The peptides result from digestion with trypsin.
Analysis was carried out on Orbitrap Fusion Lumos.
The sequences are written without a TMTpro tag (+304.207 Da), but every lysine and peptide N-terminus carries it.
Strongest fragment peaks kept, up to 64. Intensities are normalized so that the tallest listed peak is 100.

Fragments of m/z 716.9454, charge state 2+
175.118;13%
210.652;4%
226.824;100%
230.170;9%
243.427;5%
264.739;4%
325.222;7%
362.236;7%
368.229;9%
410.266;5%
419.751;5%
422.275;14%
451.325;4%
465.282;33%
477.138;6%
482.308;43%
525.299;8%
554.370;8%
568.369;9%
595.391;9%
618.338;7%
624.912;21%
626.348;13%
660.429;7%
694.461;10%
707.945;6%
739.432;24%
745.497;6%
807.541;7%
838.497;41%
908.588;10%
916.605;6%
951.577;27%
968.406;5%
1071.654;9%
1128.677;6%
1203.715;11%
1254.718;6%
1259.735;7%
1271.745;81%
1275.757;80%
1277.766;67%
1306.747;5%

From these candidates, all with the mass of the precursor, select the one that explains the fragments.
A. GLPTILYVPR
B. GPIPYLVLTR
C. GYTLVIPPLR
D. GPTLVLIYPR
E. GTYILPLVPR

Choice C (GYTLVIPPLR). b and y ions matched to peaks: 3 for A, 3 for B, 13 for C, 3 for D and 7 for E.

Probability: 99%
Annotation: {"175.12": "y1", "482.31": "y4", "595.39": "y5", "694.46": "y6", "807.54": "y7", "908.59": "y8", "1071.65": "y9", "362.24": "b1", "525.30": "b2", "626.35": "b3", "739.43": "b4", "838.50": "b5", "951.58": "b6", "368.23": "y3-NH3", "465.28": "y4-NH3", "707.95": "prec-H2O^2+"}